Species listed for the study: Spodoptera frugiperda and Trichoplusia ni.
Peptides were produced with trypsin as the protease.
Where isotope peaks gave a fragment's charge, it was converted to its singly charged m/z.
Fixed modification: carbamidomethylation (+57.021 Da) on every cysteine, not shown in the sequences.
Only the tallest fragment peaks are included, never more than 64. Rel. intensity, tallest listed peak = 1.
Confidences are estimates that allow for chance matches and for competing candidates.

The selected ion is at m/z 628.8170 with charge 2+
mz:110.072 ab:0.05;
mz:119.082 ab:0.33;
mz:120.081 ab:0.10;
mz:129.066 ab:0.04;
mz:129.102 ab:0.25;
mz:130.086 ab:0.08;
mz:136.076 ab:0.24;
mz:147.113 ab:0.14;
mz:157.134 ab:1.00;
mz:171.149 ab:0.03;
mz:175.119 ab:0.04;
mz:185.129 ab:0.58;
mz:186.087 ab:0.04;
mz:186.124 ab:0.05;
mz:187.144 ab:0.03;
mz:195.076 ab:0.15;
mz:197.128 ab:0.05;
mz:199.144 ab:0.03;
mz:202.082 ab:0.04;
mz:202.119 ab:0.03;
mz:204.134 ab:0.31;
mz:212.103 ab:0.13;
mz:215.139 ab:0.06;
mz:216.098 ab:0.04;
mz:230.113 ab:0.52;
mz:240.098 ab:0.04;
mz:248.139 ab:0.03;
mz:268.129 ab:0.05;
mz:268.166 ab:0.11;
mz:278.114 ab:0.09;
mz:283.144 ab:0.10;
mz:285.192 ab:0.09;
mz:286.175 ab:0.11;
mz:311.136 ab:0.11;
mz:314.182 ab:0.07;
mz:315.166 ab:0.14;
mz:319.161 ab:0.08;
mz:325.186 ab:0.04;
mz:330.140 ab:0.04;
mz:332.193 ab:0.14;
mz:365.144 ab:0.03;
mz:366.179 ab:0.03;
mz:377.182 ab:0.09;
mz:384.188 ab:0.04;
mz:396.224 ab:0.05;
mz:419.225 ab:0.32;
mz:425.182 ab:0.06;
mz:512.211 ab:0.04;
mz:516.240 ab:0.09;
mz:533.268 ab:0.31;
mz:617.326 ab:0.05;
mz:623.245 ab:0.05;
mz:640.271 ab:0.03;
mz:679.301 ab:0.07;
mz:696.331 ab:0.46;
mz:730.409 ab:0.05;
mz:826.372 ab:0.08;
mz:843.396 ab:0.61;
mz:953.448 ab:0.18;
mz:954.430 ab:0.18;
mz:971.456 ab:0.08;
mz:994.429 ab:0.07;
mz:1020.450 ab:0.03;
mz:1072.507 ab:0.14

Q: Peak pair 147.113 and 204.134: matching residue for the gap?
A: Gap 57.021: glycine (G), residue mass 57.021.

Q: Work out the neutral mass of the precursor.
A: 1255.619 Da [(m/z − 1.00728) × 2].

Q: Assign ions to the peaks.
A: y1 +K 147.11; y2 +G 204.13; y3 +Q 332.19; y4 +S 419.23; y5 +N 533.27; y6 +Y 696.33; y7 +F 843.40; y8 +Q 971.46; y9 +T 1072.51; b2 +AL 185.13; b3 +T 286.18; y1-H2O 129.10; y1-NH3 130.09; y2-H2O 186.12; y3-H2O 314.18; y3-NH3 315.17; y5-NH3 516.24; y6-NH3 679.30; y7-NH3 826.37; y8-H2O 953.45; y8-NH3 954.43; b3-H2O 268.17; b4-H2O 396.22; a2 157.13; int. QG 186.09; int. LT-CO 187.14; int. LT-H2O 197.13; int. NS 202.08; int. TQ-CO 202.12; int. TQ-H2O 212.10; int. LT 215.14; int. SQ 216.10; int. TQ 230.11; int. YN 278.11; int. FY-CO 283.14; int. FY 311.14; int. NSQ 330.14; int. YNS 365.14; int. TQF 377.18; int. FYN 425.18; int. FYNS 512.21; immonium F 120.08; immonium Y 136.08

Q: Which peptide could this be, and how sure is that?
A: {"ALTQFYNSQGK": "99%"}

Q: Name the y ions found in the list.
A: y1, y2, y3, y4, y5, y6, y7, y8 and y9.